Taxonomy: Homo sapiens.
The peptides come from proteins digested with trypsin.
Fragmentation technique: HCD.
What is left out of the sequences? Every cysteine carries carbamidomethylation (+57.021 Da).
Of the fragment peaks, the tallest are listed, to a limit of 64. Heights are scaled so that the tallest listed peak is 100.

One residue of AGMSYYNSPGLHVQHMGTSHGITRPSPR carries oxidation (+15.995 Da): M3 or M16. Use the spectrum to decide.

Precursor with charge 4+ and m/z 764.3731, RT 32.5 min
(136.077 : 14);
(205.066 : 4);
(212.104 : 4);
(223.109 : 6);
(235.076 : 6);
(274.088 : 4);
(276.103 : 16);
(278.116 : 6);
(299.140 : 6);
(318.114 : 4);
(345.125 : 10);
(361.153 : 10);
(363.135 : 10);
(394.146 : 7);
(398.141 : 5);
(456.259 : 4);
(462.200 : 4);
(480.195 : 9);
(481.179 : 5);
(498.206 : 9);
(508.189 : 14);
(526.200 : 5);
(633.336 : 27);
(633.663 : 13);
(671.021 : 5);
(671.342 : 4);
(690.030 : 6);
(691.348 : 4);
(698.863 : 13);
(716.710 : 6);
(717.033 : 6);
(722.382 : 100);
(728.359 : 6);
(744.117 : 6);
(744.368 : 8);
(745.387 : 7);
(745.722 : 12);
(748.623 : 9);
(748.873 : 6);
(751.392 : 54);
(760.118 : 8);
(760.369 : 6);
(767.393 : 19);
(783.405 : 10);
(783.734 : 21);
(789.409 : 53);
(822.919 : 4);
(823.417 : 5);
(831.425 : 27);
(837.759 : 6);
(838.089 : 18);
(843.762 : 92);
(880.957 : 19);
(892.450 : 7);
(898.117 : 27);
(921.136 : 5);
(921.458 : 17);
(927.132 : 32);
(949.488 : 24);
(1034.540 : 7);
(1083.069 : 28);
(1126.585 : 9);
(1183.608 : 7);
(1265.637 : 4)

y20^3+ at 722.382, y21^3+ at 751.392 and y23^3+ at 843.762 can be matched with the modification on M3, but not with it on M16. Result: site M3, AGM[Oxidation]SYYNSPGLHVQHMGTSHGITRPSPR.

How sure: 99%
Identified fragments:
456.259,y4
698.863,y13^2+
767.393,y14^2+
831.425,y15^2+
880.957,y16^2+
949.488,y17^2+
671.021,y18^3+
1034.540,y19^2+
690.030,y19^3+
1083.069,y20^2+
722.382,y20^3+
1126.585,y21^2+
751.392,y21^3+
1183.608,y22^2+
789.409,y22^3+
843.762,y23^3+
898.117,y24^3+
927.132,y25^3+
276.103,b3
363.135,b4
526.200,b5
212.104,b3-CH4SO
345.125,b4-H2O
462.200,b5-CH4SO
508.189,b5-H2O
498.206,a5
760.118,prec-NH3^4+
205.066,GM[Oxidation] internal
235.076,M[Oxidation]S internal
278.116,YN internal
398.141,M[Oxidation]SY internal
136.077,imm Y
760.369,prec-NH3^4+ 13C